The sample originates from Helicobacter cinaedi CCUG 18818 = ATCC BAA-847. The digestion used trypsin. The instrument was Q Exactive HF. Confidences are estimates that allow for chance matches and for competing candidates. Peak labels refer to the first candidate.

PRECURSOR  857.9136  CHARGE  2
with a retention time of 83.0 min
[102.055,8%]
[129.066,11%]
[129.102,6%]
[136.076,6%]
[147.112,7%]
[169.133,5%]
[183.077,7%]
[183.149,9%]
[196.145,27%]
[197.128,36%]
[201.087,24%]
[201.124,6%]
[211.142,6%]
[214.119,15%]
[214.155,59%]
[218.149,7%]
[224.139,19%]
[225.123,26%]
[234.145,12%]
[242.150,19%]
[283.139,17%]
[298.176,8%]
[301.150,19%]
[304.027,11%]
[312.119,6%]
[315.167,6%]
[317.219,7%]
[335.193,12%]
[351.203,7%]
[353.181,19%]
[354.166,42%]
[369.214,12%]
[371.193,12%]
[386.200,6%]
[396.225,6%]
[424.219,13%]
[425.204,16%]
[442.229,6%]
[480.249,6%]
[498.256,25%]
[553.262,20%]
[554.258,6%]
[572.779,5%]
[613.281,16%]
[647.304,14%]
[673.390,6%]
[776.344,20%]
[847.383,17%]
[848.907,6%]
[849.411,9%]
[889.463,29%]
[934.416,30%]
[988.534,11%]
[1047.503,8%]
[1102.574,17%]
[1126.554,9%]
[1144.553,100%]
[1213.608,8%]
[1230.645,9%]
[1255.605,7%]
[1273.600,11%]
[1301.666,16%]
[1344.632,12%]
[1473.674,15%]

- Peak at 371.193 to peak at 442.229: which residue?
  The peaks are 71.036 apart, matching alanine (A) with residue mass 71.037.

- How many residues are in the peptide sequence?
  15 amino acid residues.

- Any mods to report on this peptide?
  No, none.

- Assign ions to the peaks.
  147.112: y1 +K
234.145: y2 +S
335.193: y3 +T
498.256: y4 +Y
613.281: y5 +D
776.344: y6 +Y
847.383: y7 +A
934.416: y8 +S
1047.503: y9 +L
1144.553: y10 +P
572.779: y10(2+)
1273.600: y11 +E
1344.632: y12 +A
1473.674: y13 +E
242.150: b2 +QI
371.193: b3 +E
442.229: b4 +A
129.102: y1-H2O
480.249: y4-H2O
224.139: b2-H2O
225.123: b2-NH3
353.181: b3-H2O
354.166: b3-NH3
424.219: b4-H2O
425.204: b4-NH3
553.262: b5-H2O
214.155: a2
848.907: p-H2O(2+)
183.077: int. EA-H2O
183.149: int. PL-CO
201.087: int. EA
201.124: int. LS
211.142: int. PL
298.176: int. PLS
369.214: int. PLSA
647.304: int. PLSAYD
102.055: imm E
136.076: imm Y
849.411: p-H2O(2+) isotope

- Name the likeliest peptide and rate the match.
  * QIEAEPLSAYDYTSK	99%
Probably co-isolated: VNSLAQNVSENLEVAK, charge 2, m/z 857.95; its peaks: b2 214.119, y2 218.149, b3 301.150, y3 317.219, y6 673.390, y8 889.463, y9 988.534, y10 1102.574, y12 1301.666